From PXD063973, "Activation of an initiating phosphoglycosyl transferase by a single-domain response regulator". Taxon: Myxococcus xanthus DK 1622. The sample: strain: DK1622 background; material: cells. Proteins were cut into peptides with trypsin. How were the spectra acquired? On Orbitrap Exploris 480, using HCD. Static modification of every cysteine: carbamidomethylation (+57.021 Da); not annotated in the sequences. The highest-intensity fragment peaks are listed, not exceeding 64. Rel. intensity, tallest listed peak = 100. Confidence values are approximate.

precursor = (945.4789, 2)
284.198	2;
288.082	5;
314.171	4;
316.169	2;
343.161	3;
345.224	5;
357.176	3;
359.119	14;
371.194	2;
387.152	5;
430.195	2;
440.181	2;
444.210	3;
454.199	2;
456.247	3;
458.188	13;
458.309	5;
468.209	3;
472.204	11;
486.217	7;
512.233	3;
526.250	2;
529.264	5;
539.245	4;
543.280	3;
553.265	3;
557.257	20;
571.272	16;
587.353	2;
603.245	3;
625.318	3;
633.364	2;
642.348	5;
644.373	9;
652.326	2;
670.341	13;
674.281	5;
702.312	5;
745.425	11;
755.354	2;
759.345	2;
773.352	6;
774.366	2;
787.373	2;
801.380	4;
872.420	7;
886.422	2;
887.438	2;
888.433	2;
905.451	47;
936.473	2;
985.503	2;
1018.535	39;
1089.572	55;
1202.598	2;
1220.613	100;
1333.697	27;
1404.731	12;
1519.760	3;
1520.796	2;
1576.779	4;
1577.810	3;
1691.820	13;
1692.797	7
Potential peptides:
* VVDGDAIMAICTGELVAR (0.99)
Mods: only the fixed ones | Molecular formula: C79H136N22O27S2 | Precursor mass error: +2.4 ppm | Matched intensity: 80% | Bond coverage: 14 of 17 | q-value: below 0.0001 | Protein: Phosphoglucosamine mutase (glmM, Q1D498) | Protein positions: 266-283 | Protein's organism: Myxococcus xanthus | Neutral mass: 1888.943 Da | Order not shown by the fragments: V16-R18
Peak annotations: y3 = 345.224, y4 = 458.309, y5 = 587.353, y6 = 644.373, y7 = 745.425, y8 = 905.451, y9 = 1018.535, y10 = 1089.572, y11 = 1220.613, y12 = 1333.697, y13 = 1404.731, y14 = 1519.760, y15 = 1576.779, y16 = 1691.820, b3 = 314.171, b4 = 371.194, b5 = 486.217, b6 = 557.257, b7 = 670.341, b8 = 801.380, b9 = 872.420, b10 = 985.503, y8-18 = 887.438, y11-18 = 1202.598, b5-18 = 468.209, b6-18 = 539.245, b7-18 = 652.326, a6 = 529.264, a7 = 642.348, p-18^2+ = 936.473, LVA internal = 284.198, DGD internal = 288.082, AIM internal = 316.169, GDAI internal = 357.176, DGDA internal = 359.119, VDGD internal = 387.152, y8-18 M+1 = 888.433